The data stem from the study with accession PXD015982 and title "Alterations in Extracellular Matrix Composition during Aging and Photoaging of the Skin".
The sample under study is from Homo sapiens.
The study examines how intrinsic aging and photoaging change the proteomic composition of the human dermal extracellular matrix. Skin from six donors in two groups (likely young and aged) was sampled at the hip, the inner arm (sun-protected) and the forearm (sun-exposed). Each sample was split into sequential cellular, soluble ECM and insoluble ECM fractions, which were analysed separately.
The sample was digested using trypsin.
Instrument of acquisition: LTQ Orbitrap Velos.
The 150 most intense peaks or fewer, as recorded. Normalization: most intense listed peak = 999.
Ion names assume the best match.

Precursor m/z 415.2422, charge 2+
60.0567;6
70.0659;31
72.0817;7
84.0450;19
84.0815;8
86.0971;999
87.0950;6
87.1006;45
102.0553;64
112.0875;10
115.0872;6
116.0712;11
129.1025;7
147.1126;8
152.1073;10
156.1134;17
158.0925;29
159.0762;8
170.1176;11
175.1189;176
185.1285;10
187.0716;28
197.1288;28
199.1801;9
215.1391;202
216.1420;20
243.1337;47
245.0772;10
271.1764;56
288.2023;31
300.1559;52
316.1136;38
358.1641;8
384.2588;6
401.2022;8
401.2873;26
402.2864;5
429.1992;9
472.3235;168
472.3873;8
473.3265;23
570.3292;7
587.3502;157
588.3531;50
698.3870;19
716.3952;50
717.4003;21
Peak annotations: 175.1189 (y1 +R); 288.2023 (y2 +L); 401.2873 (y3 +L); 472.3235 (y4 +A); 587.3502 (y5 +D); 716.3952 (y6 +E); 243.1337 (b2 +LE); 358.1641 (b3 +D); 429.1992 (b4 +A); 158.0925 (y1-NH3); 271.1764 (y2-NH3); 384.2588 (y3-NH3); 570.3292 (y5-NH3); 698.3870 (y6-H2O); 215.1391 (a2); 401.2022 (a4); 159.0762 (internal DA-CO); 185.1285 (internal AL); 187.0716 (internal DA); 245.0772 (internal ED); 300.1559 (internal DAL); 316.1136 (internal EDA); 84.0450 (imm. E-H2O); 86.0971 (imm. L/I); 102.0553 (imm. E); 112.0875 (imm. R-NH3); 87.1006 (imm. L/I M+1); 216.1420 (a2 M+1); 402.2864 (y3 M+1); 473.3265 (y4 M+1); 588.3531 (y5 M+1); 717.4003 (y6 M+1)
Peptide call: LEDALLR (99%)
Molecular formula: C36H64N10O12
Theoretical neutral mass: 828.4705 Da
Matched intensity: 93%
Backbone bonds with an ion: 6 of 6
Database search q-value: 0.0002
Neutral mass: 828.470 Da
Residues whose order the peaks leave open: none